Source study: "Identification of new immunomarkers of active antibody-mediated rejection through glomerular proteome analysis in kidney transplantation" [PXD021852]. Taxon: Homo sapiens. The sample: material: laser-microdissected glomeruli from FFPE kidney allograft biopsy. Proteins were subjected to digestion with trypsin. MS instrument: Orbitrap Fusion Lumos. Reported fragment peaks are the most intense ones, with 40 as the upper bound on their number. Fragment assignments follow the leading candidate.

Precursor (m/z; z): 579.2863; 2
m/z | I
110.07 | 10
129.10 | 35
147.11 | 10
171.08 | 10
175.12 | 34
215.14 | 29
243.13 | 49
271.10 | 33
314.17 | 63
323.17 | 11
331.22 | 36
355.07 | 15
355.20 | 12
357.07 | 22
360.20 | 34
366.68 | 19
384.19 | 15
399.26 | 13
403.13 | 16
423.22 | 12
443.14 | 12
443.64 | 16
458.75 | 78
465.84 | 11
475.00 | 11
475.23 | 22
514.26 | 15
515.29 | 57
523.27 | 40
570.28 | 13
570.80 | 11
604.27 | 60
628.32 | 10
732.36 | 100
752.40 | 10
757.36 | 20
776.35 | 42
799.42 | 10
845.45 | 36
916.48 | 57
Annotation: y1 (175.12), b3 (271.10), y5-H2O^2 (314.17), y5^2 (323.17), y2 (331.22), b4 (384.19), p-H2O^2 (570.28), y5-NH3 (628.32), y6-NH3 (757.36)
Call: [Formyl]-NAGIEAQDRR (confidence 85%)
PTMs: formylation on the N-terminus
Chemical formula: C45H76N18O18
Theoretical neutral mass: 1156.5585 Da
Mass error: -0.4 ppm
Explained intensity: 21%
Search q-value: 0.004
Protein's organism: Homo sapiens
Observed mass: 1156.558 Da